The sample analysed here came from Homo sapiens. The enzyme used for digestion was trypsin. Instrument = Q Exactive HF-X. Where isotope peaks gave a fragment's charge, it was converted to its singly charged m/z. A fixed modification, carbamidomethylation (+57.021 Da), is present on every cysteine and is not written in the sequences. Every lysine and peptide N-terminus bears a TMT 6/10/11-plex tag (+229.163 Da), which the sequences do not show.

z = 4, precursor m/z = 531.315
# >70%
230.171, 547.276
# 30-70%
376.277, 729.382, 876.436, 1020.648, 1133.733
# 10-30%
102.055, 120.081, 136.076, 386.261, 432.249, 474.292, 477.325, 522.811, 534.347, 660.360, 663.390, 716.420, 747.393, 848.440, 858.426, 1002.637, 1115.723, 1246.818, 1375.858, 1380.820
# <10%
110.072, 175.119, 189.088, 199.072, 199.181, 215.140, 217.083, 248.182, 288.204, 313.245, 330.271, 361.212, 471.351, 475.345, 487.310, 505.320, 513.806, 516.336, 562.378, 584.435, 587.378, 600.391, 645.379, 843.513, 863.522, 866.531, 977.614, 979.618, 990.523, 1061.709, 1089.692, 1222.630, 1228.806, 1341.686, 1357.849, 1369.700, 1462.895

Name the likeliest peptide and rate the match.
MADLSELLKEGTK (99%)

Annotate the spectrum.
547.276 b3 | 230.171 cleaved tag | 1133.733 y6 | 1020.648 y5 | 876.436 b6 | 376.277 y1 | 729.382 b5-H2O | 660.360 b4 | 102.055 imm(E) | 1246.818 y7 | 534.347 y3 | 747.393 b5 | 1115.723 y6-H2O | 663.390 y4 | 1002.637 y5-H2O | 432.249 b2 | 1375.858 y8 | 858.426 b6-H2O | 477.325 y2 | 848.440 a6 | 487.310 internal-KE | 471.351 internal-LK | 516.336 y3-H2O | 361.212 b1 | 199.072 internal-SE-H2O | 1228.806 y7-H2O | 645.379 y4-H2O | 217.083 internal-SE | 1357.849 y8-H2O | 600.391 internal-LKE | 1462.895 y9 | 584.435 internal-LLK | 189.088 internal-SE-CO

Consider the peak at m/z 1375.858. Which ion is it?
What appears at m/z 1375.858 is y8, namely the last 8 residues (ELLKEGTK), charge 1+.